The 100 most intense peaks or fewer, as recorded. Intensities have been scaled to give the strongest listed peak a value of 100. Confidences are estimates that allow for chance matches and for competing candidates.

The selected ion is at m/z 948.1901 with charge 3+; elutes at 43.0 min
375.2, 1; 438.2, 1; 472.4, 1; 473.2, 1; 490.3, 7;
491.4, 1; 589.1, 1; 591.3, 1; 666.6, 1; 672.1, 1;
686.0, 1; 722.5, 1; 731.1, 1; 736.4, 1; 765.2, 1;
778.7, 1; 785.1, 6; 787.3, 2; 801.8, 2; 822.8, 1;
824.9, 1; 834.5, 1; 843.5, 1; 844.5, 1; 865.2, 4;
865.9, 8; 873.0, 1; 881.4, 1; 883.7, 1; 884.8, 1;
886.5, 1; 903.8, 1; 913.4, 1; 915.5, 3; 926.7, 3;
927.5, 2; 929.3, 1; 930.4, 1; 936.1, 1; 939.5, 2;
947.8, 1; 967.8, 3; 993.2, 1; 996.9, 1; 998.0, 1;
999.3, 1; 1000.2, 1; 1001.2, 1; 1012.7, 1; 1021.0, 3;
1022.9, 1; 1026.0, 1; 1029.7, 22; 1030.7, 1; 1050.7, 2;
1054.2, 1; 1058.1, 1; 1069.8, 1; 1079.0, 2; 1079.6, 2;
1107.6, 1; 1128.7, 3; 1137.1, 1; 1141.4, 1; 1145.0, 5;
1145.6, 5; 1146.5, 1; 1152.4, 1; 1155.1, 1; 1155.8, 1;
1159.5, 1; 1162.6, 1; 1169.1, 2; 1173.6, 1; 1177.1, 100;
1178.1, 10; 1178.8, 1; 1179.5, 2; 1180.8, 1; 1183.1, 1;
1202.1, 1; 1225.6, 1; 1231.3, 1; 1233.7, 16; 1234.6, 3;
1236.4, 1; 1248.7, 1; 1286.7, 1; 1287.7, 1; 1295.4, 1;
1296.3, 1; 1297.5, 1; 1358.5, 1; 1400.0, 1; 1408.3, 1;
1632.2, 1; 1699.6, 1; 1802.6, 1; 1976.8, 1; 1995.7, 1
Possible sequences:
1. TFKLPVVPANM[Oxidation]QTILDEELAEKLAR (0.90)
Modifications: oxidation on M11; Share of listed intensity explained: 57%; From protein: GMP reductase (guaC, A0A2T5IK28); Residues: 34-58; Neutral mass: 2841.548 Da
Fragment annotation:
ion	m/z
b4	490.3
b4 iso1	491.4
y21+++	785.1
y18++	1029.7
y20++	1128.7
y21++	1177.1
y22++ or b22-H2O++	1233.7

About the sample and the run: Species of origin: Trichococcus patagoniensis. Recorded for this sample: strain: DSM 18806T; material: cells; treatment: growth at 30 °C; extract: French press lysate, in-gel tryptic digest; fraction: gel slice c. Cleaved with trypsin. How were the spectra acquired? On LTQ Orbitrap, using CID. Fragment m/z values are accurate only to about 0.5.